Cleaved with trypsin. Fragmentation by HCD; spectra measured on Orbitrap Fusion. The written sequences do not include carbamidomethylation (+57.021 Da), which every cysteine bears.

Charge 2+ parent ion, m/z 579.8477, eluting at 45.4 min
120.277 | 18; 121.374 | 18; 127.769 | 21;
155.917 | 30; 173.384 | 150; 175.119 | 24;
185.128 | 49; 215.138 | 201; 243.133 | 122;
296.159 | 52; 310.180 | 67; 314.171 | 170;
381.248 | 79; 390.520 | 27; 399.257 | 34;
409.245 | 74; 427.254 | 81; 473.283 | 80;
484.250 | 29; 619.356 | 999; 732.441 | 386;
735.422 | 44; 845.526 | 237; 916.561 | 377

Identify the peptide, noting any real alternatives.
ELALLPYLAR - 99%

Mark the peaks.
  175.12 y1+
  185.13 LA internal
  215.14 a2+
  243.13 b2+
  296.16 b3-H2O+
  310.18 y5++
  314.17 b3+
  399.26 a4+
  409.25 b4-H2O+
  427.25 b4+
  619.36 y5+
  732.44 y6+
  845.53 y7+
  916.56 y8+